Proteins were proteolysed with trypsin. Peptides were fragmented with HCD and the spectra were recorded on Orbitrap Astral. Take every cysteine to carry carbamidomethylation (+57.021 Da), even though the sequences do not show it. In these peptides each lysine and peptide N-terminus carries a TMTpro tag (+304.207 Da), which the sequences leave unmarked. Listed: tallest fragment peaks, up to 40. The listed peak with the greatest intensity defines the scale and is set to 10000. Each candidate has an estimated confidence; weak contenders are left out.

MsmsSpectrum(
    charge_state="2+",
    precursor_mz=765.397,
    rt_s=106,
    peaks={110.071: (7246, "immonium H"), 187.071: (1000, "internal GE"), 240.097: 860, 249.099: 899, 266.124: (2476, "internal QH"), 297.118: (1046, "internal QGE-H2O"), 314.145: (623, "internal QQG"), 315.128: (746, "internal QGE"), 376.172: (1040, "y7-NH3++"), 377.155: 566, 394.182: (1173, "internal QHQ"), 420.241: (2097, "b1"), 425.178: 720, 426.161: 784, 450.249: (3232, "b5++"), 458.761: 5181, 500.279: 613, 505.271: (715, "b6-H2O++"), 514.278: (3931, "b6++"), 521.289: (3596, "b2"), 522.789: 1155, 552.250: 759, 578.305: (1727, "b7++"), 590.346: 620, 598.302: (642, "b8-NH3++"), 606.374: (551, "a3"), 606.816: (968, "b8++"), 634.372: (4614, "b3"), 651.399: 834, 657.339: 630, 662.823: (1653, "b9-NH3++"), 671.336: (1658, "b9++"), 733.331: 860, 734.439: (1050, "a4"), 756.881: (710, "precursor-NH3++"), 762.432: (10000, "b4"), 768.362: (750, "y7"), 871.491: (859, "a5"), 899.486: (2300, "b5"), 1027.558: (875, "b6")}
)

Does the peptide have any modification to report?
No.

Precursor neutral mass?
Evaluating 2 × (m/z − 1.00728) gives 1528.779 Da.

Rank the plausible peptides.
DTIQHQQGEAV
Estimated confidence: 99%
Alternatives: none